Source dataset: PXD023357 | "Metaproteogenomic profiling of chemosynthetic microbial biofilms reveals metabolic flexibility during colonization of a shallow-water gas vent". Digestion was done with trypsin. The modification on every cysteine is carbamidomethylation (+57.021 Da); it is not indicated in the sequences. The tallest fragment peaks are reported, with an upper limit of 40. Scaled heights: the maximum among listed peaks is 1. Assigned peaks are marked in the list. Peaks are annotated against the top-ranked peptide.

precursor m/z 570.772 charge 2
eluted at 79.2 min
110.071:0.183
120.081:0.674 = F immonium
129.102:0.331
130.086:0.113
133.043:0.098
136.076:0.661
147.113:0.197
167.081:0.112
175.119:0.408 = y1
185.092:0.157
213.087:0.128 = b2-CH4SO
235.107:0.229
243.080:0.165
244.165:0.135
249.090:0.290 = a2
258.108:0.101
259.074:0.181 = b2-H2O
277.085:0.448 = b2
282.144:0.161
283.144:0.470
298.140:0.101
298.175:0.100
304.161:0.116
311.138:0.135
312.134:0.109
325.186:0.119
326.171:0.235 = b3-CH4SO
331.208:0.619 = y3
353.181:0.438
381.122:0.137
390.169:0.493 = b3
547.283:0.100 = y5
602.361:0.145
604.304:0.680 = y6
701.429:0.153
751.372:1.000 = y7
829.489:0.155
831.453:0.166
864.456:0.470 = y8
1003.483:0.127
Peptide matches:
- M[Oxidation]ELFGTDGVR	firm
Modifications: oxidation on M1 | Formula: C48H77N13O17S | Calculated monoisotopic mass: 1139.5281 Da | Bond coverage: 6 of 9 | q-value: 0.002 | Residues whose order the peaks leave open: M1-E2, T6-D7, G8-V9